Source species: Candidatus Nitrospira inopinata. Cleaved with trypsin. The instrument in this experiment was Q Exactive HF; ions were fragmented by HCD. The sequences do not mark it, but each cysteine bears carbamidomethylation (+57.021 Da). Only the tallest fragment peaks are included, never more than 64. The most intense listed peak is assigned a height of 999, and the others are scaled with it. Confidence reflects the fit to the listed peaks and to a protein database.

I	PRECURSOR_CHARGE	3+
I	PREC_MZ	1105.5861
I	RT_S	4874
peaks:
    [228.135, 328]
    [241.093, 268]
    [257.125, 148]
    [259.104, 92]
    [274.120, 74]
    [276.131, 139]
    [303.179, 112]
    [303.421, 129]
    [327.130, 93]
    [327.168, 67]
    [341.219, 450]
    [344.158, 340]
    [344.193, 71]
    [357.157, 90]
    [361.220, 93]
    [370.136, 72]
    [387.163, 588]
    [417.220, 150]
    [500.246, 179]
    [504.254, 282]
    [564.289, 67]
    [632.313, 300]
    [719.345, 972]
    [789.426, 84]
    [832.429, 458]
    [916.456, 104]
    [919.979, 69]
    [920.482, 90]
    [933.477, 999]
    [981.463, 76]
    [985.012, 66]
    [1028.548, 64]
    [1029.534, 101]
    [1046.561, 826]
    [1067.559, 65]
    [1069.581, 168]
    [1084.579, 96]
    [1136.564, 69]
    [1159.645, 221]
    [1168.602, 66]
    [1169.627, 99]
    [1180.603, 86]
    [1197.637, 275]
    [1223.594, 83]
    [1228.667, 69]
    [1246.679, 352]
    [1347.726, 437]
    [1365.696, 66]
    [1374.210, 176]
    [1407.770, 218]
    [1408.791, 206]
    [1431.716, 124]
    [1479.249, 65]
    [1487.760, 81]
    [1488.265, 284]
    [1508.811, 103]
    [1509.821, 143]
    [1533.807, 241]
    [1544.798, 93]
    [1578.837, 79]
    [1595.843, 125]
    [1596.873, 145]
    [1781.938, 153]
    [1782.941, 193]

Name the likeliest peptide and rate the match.
NLILN(+0.98)GTWRQPITSWWTSLLTLSQSNQR, high

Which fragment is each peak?
y2+ = 303.179, y3+ = 417.220, y4+ = 504.254, y5+ = 632.313, y6+ = 719.345, y7+ = 832.429, y8+ = 933.477, y9+ = 1046.561, y10+ = 1159.645, y11+ = 1246.679, y12+ = 1347.726, y13+ = 1533.807, y25++ = 1487.760, b2+ = 228.135, b3+ = 341.219, b9+ = 1069.581, b10+ = 1197.637, b12+ = 1407.770, b15+ = 1781.938, y8-NH3+ = 916.456, y9-H2O+ = 1028.548, y9-NH3+ = 1029.534, y11-H2O+ = 1228.667, y25-NH3++ = 1479.249, b10-NH3+ = 1180.603, b14-NH3+ = 1578.837, b14-H2O++ = 789.426, internal-SW = 274.120, b15+ 13C = 1782.941